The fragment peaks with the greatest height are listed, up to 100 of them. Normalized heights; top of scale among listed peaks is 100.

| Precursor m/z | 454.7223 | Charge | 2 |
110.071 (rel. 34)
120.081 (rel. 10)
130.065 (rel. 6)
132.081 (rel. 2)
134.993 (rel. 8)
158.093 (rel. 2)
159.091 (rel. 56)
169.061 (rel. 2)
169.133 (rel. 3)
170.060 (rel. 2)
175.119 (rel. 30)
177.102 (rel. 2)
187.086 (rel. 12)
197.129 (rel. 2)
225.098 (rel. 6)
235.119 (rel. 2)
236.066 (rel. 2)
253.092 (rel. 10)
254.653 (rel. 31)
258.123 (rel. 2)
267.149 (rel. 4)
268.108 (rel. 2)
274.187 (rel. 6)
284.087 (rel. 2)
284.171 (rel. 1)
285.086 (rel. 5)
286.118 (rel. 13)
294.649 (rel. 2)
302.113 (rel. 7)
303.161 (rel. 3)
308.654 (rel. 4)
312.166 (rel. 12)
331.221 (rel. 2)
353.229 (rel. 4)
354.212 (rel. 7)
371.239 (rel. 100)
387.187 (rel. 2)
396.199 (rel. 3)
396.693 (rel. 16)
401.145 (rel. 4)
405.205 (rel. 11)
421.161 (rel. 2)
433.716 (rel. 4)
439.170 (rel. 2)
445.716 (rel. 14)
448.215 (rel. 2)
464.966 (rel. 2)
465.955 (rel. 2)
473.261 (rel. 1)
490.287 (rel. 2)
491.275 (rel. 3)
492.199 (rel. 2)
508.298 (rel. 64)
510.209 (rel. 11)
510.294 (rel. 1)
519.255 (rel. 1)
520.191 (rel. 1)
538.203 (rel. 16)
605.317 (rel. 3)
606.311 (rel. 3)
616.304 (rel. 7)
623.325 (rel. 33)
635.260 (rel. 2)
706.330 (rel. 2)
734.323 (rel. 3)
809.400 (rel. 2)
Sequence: [Acetyl]-GWDHPVR (prob. 99%)
PTMs: acetylation on the N-terminus
Calculated mass: 907.4301 Da
Precursor error: -0.0 ppm
Matched intensity: 85%
Cleavages seen: 6 of 6
Species: Homo sapiens
Stretches of unproven order: none
Peak labels: 110.071 -> immonium H, 158.093 -> y_1-NH3+, 159.091 -> immonium W, 169.133 -> int. PV-CO, 175.119 -> y_1+, 197.129 -> int. PV, 225.098 -> int. DH-CO, 235.119 -> int. HP, 253.092 -> int. DH, 254.653 -> y_4++, 258.123 -> a_2+, 268.108 -> b_2-H2O+, 274.187 -> y_2+, 286.118 -> b_2+, 302.113 -> int. WD, 303.161 -> y_5-H2O++, 312.166 -> y_5++, 353.229 -> y_3-H2O+, 354.212 -> y_3-NH3+, 371.239 -> y_3+, 396.199 -> y_6-H2O++, 396.693 -> y_6-NH3++, 401.145 -> b_3+, 405.205 -> y_6++, 439.170 -> int. WDH, 445.716 -> prec-H2O++, 490.287 -> y_4-H2O+, 491.275 -> y_4-NH3+, 508.298 -> y_4+, 510.209 -> a_4+, 520.191 -> b_4-H2O+, 538.203 -> b_4+, 605.317 -> y_5-H2O+, 623.325 -> y_5+, 635.260 -> b_5+, 706.330 -> a_6+, 734.323 -> b_6+, 809.400 -> y_6+

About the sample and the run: Source organism: Homo sapiens. The protease used was trypsin. Ions fragmented via HCD.